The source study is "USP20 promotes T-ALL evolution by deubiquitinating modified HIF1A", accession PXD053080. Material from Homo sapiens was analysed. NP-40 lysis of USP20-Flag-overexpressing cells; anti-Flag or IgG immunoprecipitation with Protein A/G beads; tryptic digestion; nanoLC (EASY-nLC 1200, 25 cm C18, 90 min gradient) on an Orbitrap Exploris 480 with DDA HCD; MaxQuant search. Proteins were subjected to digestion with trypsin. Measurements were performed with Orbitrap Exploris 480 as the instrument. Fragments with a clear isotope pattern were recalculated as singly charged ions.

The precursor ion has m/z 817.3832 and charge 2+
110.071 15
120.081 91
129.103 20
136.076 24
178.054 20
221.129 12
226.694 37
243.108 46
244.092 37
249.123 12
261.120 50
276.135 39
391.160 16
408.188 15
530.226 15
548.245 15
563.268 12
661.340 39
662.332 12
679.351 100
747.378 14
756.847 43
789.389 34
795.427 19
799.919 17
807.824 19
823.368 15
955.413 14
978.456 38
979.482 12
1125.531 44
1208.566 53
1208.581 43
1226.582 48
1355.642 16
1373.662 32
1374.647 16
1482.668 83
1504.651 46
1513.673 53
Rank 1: NLNHSLPSDFTFQN
Probability correct: 90%
Runners-up: n/a
Mods: none
Chemical formula: C72H104N20O24
Calculated mass: 1632.7532 Da
Error: -0.8 ppm
Bond coverage: 5 of 13
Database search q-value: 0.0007
Protein match: Serine/threonine-protein kinase 38 (STK38, Q15208)
Location: 248-261
Species: Homo sapiens
Precursor neutral mass: 1632.752 Da
Cleavage: one end was not made by the enzyme
Order not fixed by the main ion series: N1-L6, P7-D9, Q13-N14
Fragment ions: 110.071: Imm-H; 120.081: Imm-F; 221.129: int(FT-CO); 243.108: y(2)-H2O+; 244.092: y(2)-NH3+; 249.123: int(FT); 261.120: y(2)+; 276.135: int(FQ); 391.160: y(3)-NH3+; 408.188: y(3)+; 563.268: b(10)++; 661.340: b(6)-H2O+; 662.332: b(6)-NH3+; 679.351: b(6)+; 955.413: y(8)+; 978.456: b(9)+; 1125.531: b(10)+; 1208.566: b(11)-H2O+; 1226.582: b(11)+; 1355.642: b(12)-H2O+; 1373.662: b(12)+